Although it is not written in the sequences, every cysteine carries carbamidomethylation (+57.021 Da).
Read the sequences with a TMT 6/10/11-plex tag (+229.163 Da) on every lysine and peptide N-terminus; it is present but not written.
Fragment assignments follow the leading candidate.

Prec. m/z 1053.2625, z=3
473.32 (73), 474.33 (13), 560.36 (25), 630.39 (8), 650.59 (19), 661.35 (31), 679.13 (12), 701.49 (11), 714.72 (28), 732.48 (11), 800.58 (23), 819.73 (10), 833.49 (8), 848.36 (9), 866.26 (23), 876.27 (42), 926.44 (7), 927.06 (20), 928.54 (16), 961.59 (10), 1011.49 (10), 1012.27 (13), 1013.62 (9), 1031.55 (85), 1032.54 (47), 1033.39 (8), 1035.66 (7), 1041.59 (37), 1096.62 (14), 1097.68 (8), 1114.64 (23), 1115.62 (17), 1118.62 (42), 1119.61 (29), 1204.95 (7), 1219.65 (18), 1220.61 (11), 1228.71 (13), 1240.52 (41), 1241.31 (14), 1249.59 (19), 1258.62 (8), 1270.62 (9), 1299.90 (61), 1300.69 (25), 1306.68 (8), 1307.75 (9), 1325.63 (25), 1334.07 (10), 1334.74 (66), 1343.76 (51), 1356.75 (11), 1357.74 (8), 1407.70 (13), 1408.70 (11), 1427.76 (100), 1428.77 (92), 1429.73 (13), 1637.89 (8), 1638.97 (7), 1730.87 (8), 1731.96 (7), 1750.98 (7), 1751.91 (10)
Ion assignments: [(1427.76, "b13"), (1428.77, "b13 13C"), (1031.55, "y8"), (473.32, "y2"), (1299.90, "b25++"), (1032.54, "y8 13C"), (876.27, "b16++"), (1118.62, "y9"), (661.35, "y4"), (1119.61, "y9 13C"), (560.36, "y3"), (866.26, "y15++"), (1114.64, "b9"), (800.58, "b6"), (650.59, "b11++"), (1249.59, "b24++"), (1219.65, "y10"), (928.54, "b7"), (1096.62, "b9-H2O"), (474.33, "y2 13C"), (1407.70, "y12"), (1228.71, "b10"), (701.49, "b5"), (1356.75, "b12"), (1408.70, "y12 13C"), (1220.61, "y10 13C"), (732.48, "y5"), (819.73, "b15++"), (1011.49, "b19-H2O++"), (1013.62, "y8-H2O or y19-H2O++"), (1357.74, "b12 13C"), (1306.68, "y11"), (630.39, "b4"), (833.49, "y6"), (1730.87, "y15"), (1637.89, "b15"), (1750.98, "b16"), (1638.97, "b15 13C"), (1204.95, "b23-H2O++"), (1731.96, "y15 13C"), (926.44, "b17++")]
Interpretation: ISTVAVQSVNAGAPLITSTSPTTATSPK
P(correct): 99%
Modifications: only the fixed ones | Calculated mass: 3156.7648 Da | Precursor error: +0.3 ppm | Explained intensity: 69% | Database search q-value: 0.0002 | Source protein: ETS-related transcription factor Elf-2 (ELF2, Q15723)

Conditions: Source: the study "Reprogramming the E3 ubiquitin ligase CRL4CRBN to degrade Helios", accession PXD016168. Organism: Homo sapiens. Digestion of the proteins employed trypsin. Instrument: Orbitrap Fusion Lumos; fragmentation: CID. Fragment m/z values are accurate only to about 0.5.